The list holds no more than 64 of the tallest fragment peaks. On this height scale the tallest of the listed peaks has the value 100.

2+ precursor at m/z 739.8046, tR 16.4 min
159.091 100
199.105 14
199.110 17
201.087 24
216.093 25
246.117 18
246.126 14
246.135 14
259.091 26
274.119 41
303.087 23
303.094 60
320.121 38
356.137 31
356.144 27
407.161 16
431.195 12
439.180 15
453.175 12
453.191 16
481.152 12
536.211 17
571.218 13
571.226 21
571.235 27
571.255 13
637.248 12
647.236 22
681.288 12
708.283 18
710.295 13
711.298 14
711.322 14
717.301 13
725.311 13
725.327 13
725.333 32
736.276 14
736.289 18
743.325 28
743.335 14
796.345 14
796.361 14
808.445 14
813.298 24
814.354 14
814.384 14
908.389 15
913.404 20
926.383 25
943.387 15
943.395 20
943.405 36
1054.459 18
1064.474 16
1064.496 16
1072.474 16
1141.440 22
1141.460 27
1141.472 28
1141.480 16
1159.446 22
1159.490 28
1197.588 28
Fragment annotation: y2 at 320.121, y3 at 407.161, y4 at 536.211, y6 at 736.276, y8 at 908.389, b2 at 216.093, b5 at 571.235, b7 at 743.325, b8 at 814.354, b9 at 943.405, b10 at 1072.474, b11 at 1159.490, y5-H2O at 647.236, b7-H2O at 725.311, b8-H2O at 796.345, b9-NH3 at 926.383, b10-H2O at 1054.459, b11-H2O at 1141.460, int PEE at 356.144, imm W at 159.091
Interpretation: TNPEETAAEESWD
Conf.: confident
Modifications: none; Chemical formula: C61H87N15O28; Calculated mass: 1477.5845 Da; Precursor mass error: +6.9 ppm; Share of listed intensity explained: 38%; Cleavages seen: 7 of 12; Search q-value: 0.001; Source protein: Leukocyte antigen CD37 (CD37, P11049); Residues: 132-144; Taxon: Homo sapiens; Residues whose order the peaks leave open: T1-N2, P3-E5, T6-A7, W12-D13

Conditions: Sample: Homo sapiens. Sample details: run type: fraction series; strain: IHW09093; material: HLA-homozygous B lymphoblastoid cells; medium: RPMI with 15% fetal bovine serum and sodium pyruvate; extract: HLA-DQ-bound peptides (SPVL3 antibody affinity eluate); fraction: RP-HPLC fraction 19. There was no protease digestion in this experiment. The instrument in this experiment was TripleTOF 5600.